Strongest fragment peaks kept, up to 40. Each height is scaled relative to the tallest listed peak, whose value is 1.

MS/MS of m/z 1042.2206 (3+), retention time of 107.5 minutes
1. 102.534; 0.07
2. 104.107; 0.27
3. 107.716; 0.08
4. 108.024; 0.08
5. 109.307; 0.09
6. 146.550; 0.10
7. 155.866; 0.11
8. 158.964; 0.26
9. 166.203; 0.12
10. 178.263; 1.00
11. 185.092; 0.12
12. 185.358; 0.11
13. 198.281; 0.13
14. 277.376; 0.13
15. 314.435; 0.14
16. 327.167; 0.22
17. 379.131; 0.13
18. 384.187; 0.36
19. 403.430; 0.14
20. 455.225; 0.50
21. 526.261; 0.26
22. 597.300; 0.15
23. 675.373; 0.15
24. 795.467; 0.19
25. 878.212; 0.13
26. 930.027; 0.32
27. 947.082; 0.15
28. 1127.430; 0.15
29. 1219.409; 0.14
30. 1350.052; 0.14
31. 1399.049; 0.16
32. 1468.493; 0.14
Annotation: {"b2": 185.09, "b4": 327.17, "b5": 384.19, "b6": 455.23, "b7": 526.26, "b8": 597.30}
Top candidate: (ac)-AAAAGAAAAAAAEGEAPAEMGALLLEK(tmtpro)EPR
Probability: 60%

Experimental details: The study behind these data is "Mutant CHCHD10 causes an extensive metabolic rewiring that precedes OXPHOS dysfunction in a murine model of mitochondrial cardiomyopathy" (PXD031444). Species: Mus musculus. Conditions of this sample: material: heart. Proteins were digested with trypsin. Fragmentation was carried out by HCD, with Orbitrap Fusion Lumos as the instrument.